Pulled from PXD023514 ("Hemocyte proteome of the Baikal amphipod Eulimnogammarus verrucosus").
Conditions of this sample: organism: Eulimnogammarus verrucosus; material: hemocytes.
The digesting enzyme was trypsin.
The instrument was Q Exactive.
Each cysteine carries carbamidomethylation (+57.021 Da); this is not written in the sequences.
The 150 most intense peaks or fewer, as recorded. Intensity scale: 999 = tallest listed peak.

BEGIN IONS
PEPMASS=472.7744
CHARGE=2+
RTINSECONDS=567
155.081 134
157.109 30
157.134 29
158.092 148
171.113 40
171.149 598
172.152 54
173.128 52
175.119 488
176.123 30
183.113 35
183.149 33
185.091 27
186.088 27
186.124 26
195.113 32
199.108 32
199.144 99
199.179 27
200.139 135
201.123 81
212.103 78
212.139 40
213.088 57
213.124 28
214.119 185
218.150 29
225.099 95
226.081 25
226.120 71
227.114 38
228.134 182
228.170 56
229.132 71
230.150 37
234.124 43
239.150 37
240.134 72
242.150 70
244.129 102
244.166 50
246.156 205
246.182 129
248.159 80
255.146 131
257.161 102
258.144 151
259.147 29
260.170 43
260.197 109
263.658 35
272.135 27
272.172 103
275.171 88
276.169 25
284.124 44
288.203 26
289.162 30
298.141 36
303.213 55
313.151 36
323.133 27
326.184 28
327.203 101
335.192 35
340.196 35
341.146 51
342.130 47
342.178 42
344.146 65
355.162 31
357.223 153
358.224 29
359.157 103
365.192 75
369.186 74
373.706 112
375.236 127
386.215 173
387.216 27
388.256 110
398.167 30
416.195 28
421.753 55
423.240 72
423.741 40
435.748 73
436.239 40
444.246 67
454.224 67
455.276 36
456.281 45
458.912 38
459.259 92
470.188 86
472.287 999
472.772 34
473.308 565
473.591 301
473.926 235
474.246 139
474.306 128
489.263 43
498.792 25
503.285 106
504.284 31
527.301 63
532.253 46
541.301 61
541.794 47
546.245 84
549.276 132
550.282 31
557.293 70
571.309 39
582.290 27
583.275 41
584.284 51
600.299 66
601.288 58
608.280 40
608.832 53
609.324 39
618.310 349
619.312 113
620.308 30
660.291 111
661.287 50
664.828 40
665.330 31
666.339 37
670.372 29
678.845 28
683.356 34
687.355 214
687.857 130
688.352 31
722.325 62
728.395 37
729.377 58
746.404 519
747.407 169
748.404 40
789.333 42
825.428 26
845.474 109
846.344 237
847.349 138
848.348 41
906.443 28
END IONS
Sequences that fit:
1. VVKDDIQK | confident
Formula: C41H73N11O14
Calculated monoisotopic mass: 943.5338 Da
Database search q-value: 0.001
Precursor neutral mass: 943.534 Da
Stretches of unproven order: Q7-K8
Ions assigned:
- y2, 275.17
- y3, 388.26
- y4, 503.29
- y5, 618.31
- y6, 746.40
- y6++, 373.71
- y7, 845.47
- y7++, 423.24
- b2, 199.14
- b5, 557.29
- b6, 670.37
- y2-H2O, 257.16
- y2-NH3, 258.14
- y5-H2O, 600.30
- y5-NH3, 601.29
- y6-H2O, 728.40
- y6-NH3, 729.38
- y6-NH3++, 365.19
- b4-NH3++, 213.12
- a2, 171.15
- precursor++, 472.77
- int(DDI), 344.15
- int(KDD), 359.16
- a2 isotope, 172.15
- y2-NH3 isotope, 259.15
- y7++ isotope, 423.74
- y4 isotope, 504.28
- y5 isotope, 619.31
- y6 isotope, 747.41
- y6 2nd isotope, 748.40